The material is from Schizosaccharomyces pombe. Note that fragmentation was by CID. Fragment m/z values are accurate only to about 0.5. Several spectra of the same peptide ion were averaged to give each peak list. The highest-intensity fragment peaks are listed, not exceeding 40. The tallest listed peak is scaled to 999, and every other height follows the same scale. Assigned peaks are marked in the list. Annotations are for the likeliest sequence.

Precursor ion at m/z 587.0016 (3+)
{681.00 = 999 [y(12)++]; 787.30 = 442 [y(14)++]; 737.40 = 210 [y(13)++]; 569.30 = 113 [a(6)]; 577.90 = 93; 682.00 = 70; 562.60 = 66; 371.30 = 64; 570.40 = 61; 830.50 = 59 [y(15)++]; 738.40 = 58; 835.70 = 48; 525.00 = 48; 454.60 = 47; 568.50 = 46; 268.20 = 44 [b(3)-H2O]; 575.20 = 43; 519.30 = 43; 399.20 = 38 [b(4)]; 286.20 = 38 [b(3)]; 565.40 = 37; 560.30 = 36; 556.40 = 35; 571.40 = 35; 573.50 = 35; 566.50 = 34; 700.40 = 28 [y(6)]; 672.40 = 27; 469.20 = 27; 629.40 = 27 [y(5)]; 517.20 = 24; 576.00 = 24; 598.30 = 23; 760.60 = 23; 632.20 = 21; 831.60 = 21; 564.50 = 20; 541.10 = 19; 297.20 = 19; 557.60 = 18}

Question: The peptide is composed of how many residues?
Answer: The peptide has 16 residues.

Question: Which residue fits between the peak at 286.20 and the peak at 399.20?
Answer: Delta = 113.00; match: leucine or isoleucine (L/I) (residue mass 113.08).

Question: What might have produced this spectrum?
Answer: VSVIPTLLHVAGYSFR, confident, 99%

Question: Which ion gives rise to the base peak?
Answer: m/z 681.00 is assigned as y(12)++, that is, the last 12 residues (PTLLHVAGYSFR), charge 2+.

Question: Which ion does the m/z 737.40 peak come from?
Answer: Peak m/z 737.40 -> y(13)++: the last 13 residues (IPTLLHVAGYSFR), charge 2+.

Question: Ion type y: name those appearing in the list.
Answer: y5, y6, y12, y13, y14 and y15.

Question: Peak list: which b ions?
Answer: b3 and b4.